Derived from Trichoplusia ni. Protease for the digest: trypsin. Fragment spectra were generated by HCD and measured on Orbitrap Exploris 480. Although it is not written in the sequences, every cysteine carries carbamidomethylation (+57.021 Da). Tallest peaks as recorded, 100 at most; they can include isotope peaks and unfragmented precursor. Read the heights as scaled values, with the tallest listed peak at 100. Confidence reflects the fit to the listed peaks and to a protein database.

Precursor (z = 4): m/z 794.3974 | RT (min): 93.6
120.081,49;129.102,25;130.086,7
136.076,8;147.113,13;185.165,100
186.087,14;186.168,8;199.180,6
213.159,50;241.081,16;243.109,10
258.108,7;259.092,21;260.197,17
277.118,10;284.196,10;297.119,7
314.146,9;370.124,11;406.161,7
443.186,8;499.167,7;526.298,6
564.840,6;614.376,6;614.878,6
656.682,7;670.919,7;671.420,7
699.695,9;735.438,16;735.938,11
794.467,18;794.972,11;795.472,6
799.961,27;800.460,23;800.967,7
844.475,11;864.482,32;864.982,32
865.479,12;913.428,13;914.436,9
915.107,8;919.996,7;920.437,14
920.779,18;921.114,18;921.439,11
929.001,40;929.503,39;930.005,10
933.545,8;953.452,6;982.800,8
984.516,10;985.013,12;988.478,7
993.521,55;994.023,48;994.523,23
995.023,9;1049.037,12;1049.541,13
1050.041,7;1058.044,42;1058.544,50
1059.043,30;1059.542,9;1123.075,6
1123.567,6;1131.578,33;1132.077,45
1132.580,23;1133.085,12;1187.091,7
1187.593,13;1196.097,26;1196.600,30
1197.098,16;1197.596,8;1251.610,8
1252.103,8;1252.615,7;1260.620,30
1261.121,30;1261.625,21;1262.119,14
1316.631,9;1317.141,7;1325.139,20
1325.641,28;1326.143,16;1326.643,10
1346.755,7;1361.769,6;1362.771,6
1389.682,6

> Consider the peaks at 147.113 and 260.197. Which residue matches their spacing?
Difference 113.084, in line with leucine or isoleucine (L/I) (residue mass 113.084).

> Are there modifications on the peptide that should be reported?
No, none to report.

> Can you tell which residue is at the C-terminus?
Lysine (K)

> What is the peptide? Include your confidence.
LVANQEEEFEEEEEEIVRKPSSLAELK (confident, 99%)

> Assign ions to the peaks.
185.165 is a2, 993.521 is y17++, 213.159 is b2, 1058.544 is y18++ isotope, 120.081 is imm(F), 994.023 is y17++ isotope, 1132.077 is y19++ isotope, 1058.044 is y18++, 929.001 is y16++, 929.503 is y16++ isotope, 1131.578 is y19++, 864.982 is y15++ isotope, 864.482 is y15++, 1196.600 is y20++ isotope, 1059.043 is y18++ 2nd isotope, 1260.620 is y21++, 1261.121 is y21++ isotope, 1325.641 is y22++ isotope, 799.961 is y14++, 1196.097 is y20++, 129.102 is y1-H2O, 1132.580 is y19++ 2nd isotope, 994.523 is y17++ 2nd isotope, 800.460 is y14++ isotope, 1261.625 is y21++ 2nd isotope, 259.092 is int(EE), 1325.139 is y22++, 260.197 is y2, 241.081 is int(EE-H2O), 735.438 is y13++, 1326.143 is y22++ 2nd isotope, 1197.098 is y20++ 2nd isotope, 1262.119 is y21++ 3rd isotope, 186.087 is int(AN), 913.428 is b8, 147.113 is y1, 1187.593 is y20-NH3++, 1049.541 is y18-H2O++ isotope, 1133.085 is y19++ 3rd isotope, 985.013 is y17-H2O++ isotope, 1049.037 is y18-H2O++, 865.479 is y15++ 2nd isotope, 844.475 is y8, 735.938 is y13++ isotope, 243.109 is int(NQ), 984.516 is y17-H2O++, 277.118 is int(EF), 930.005 is y16++ 2nd isotope, 1326.643 is y22++ 3rd isotope, 284.196 is b3, 1316.631 is y22-NH3++, 314.146 is int(ANQ), 914.436 is b8 isotope, 1059.542 is y18++ 3rd isotope, 995.023 is y17++ 3rd isotope, 1252.103 is y21-H2O++ isotope, 1197.596 is y20++ 3rd isotope, 186.168 is a2 isotope, 1251.610 is y21-H2O++, 443.186 is int(ANQE), 1050.041 is y18-H2O++ 2nd isotope, 1317.141 is y22-NH3++ isotope, 1187.091 is y20-H2O++, 130.086 is y1-NH3, 1252.615 is y21-H2O++ 2nd isotope, 800.967 is y14++ 2nd isotope, 919.996 is y16-H2O++, 670.919 is y12++, 406.161 is int(EEF), 671.420 is y12++ isotope, 258.108 is int(QE), 614.878 is y11++ isotope, 564.840 is y10++, 614.376 is y11++, 526.298 is b5

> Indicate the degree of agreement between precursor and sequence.
Calculation gives m/z 794.3977, hence an error of -0.3 ppm.